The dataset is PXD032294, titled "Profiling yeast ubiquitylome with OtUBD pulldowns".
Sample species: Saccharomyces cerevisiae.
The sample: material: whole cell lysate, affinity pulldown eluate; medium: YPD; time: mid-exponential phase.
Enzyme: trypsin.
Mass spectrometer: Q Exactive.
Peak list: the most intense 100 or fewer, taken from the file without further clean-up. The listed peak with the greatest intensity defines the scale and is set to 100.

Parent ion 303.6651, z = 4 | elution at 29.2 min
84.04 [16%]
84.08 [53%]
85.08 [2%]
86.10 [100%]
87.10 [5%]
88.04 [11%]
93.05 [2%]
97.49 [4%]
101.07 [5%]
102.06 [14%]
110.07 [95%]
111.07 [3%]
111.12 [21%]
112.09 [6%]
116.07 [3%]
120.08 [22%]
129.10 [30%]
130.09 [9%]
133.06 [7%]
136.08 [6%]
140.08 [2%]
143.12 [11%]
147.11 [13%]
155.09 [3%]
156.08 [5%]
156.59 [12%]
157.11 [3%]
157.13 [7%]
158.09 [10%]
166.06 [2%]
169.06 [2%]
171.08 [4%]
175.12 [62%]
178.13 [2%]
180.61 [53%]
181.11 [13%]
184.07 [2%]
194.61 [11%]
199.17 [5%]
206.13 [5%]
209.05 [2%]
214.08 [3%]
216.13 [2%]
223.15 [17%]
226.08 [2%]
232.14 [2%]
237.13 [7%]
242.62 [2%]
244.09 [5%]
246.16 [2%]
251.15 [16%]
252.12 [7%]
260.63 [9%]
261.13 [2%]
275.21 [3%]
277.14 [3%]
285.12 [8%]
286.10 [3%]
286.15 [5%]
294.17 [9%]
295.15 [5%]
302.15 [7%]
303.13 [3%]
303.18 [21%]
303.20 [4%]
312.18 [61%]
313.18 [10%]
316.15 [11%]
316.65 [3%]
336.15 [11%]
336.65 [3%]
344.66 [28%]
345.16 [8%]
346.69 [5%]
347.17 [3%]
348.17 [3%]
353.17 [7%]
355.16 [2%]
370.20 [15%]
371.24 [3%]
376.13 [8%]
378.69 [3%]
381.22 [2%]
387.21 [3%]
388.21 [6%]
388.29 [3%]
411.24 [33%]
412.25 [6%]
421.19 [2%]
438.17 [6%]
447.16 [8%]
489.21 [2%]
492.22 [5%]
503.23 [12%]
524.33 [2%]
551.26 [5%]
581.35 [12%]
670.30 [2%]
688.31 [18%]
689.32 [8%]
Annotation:
84.04,Q-NH3 immonium
86.10,L/I immonium
87.10,L/I immonium isotope
88.04,D immonium
101.07,Q immonium
110.07,H immonium
111.07,H immonium isotope
112.09,R-NH3 immonium
156.59,y2²⁺
157.11,y1-H2O
158.09,y1-NH3
175.12,y1
194.61,b3²⁺
206.13,y3²⁺
223.15,a2
237.13,int. VH
244.09,int. DQ
251.15,b2
252.12,b4²⁺
294.17,y2-H2O
295.15,y2-NH3
312.18,y2
313.18,y2 isotope
316.15,b5²⁺
316.65,b5²⁺ isotope
336.15,b6-NH3²⁺
336.65,b6-NH3²⁺ isotope
344.66,b6²⁺
345.16,b6²⁺ isotope
346.69,y6-NH3²⁺
370.20,b3-H2O
388.21,b3
411.24,y3
412.25,y3 isotope
438.17,int. HDQG
503.23,b4
524.33,y4
581.35,y5
670.30,b6-H2O
688.31,b6
689.32,b6 isotope
Top hit: HLHDQGIVHR - secure
Modified residues: none
Theoretical neutral mass: 1210.6319 Da
Precursor mass error: -0.5 ppm
Intensity explained: 60%
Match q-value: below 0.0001
Observed mass: 1210.631 Da
Order not shown by the fragments: H1-L2